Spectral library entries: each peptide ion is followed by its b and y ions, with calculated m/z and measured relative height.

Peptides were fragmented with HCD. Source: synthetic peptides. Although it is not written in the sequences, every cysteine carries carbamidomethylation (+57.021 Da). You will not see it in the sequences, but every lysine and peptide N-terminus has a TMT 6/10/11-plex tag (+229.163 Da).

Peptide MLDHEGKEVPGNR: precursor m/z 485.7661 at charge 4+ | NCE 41
175.12[0.17][y1] 222.12[0.03][y4++]
289.16[0.01][y2] 346.18[0.06][y3]
361.21[0.20][b1] 363.69[0.17][b4++]
423.91[0.06][b7+++] 428.22[0.06][b5++]
443.24[0.43][y4] 451.25[0.01][y10+++]
456.73[0.05][b6++] 466.92[0.07][b8+++]
474.29[0.14][b2] 514.81[0.03][y7++]
542.30[0.11][y5] 543.32[0.31][y8++]
589.32[1.00][b3] 607.84[0.17][y9++]
635.35[0.01][b7++] 671.35[0.05][y6]
676.37[0.02][y10++] 699.88[0.02][b8++]
726.38[0.06][b4]

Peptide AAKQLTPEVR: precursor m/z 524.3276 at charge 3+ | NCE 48
175.12[1.00][y1] 274.19[0.99][y2]
301.17[0.03][y5++] 301.21[0.31][b1]
365.25[0.31][b3++] 372.24[0.14][b2]
403.23[0.02][y3] 429.28[0.57][b4++]
485.83[0.34][b5++] 500.28[0.19][y4]
536.35[0.23][b6++] 600.37[0.02][y8++]
601.33[0.08][y5] 635.89[0.05][y9++]
649.40[0.05][b8++] 714.41[0.06][y6]
842.47[0.04][y7]

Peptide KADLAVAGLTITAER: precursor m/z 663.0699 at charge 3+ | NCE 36
175.12[0.26][y1] 294.22[0.03][b1++]
304.16[0.01][y2] 329.74[0.02][b2++]
375.20[0.02][y3] 387.25[1.00][b3++]
443.79[0.28][b4++] 476.25[0.09][y4]
479.31[0.76][b5++] 528.84[0.46][b6++]
564.36[0.29][b7++] 587.43[0.02][b1]
589.33[0.08][y5] 592.87[0.32][b8++]
649.42[0.18][b9++] 690.38[0.19][y6]
699.94[0.13][b10++] 756.48[0.01][b11++]
773.49[0.06][b3] 803.46[0.08][y7]
807.01[0.02][b12++] 860.48[0.34][y8]
886.58[0.05][b4] 931.52[0.43][y9]
957.61[0.09][b5] 1030.59[0.17][y10]
1056.68[0.04][b6] 1101.63[0.12][y11]
1127.72[0.03][b7] 1184.74[0.04][b8]
1214.71[0.21][y12] 1297.82[0.02][b9]
1329.74[0.03][y13] 1400.77[0.04][y14]

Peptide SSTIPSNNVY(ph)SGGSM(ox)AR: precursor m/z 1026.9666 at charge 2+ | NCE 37
175.12[0.14][y1] 246.16[0.10][y2]
317.20[0.18][b1] 393.19[0.01][y3]
404.23[0.20][b2] 480.22[0.01][y4]
505.28[1.00][b3] 537.24[0.01][y5]
594.27[0.02][y6] 618.37[0.81][b4]
681.30[0.02][y7] 715.42[0.02][b5]
802.45[0.02][b6] 916.49[0.04][b7]
924.33[0.01][y8] 1030.54[0.06][b8]
1129.61[0.05][b9] 1435.57[0.07][y13]

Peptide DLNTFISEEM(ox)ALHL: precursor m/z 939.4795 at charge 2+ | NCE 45
132.10[0.01][y1] 269.16[1.00][y2]
345.20[1.00][b1] 382.24[0.06][y3]
453.28[0.03][y4] 458.28[0.39][b2]
572.32[0.74][b3] 673.37[0.94][b4]
820.44[0.86][b5] 933.52[0.34][b6]
1020.56[0.11][b7] 1149.60[0.10][b8]
1278.64[0.06][b9]

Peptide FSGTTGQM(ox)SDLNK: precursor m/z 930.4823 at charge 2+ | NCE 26
376.28[0.35][y1] 377.24[0.40][b1]
464.27[0.22][b2] 490.32[0.23][y2]
521.29[0.09][b3] 603.40[1.00][y3]
622.34[0.22][b4] 718.43[0.12][y4]
723.39[0.20][b5] 742.37[0.05][y12++]
780.41[0.09][b6] 805.46[0.18][y5]
908.47[0.39][b7] 952.50[0.10][y6]
1055.50[0.07][b8] 1080.56[0.03][y7]
1137.58[0.13][y8] 1142.53[0.03][b9]
1238.62[0.08][y9] 1257.56[0.37][b10]
1339.67[0.04][y10] 1370.65[0.05][b11]
1396.69[0.08][y11] 1483.73[0.13][y12]

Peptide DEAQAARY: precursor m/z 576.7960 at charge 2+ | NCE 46
182.08[0.04][y1] 338.18[0.06][y2]
345.20[0.32][b1] 409.22[0.05][y3]
474.24[0.74][b2] 480.26[0.06][y4]
486.26[0.02][b7++] 545.28[0.85][b3]
608.32[0.06][y5] 673.34[1.00][b4]
679.35[0.22][y6] 744.37[0.39][b5]
808.39[0.34][y7] 815.41[0.15][b6]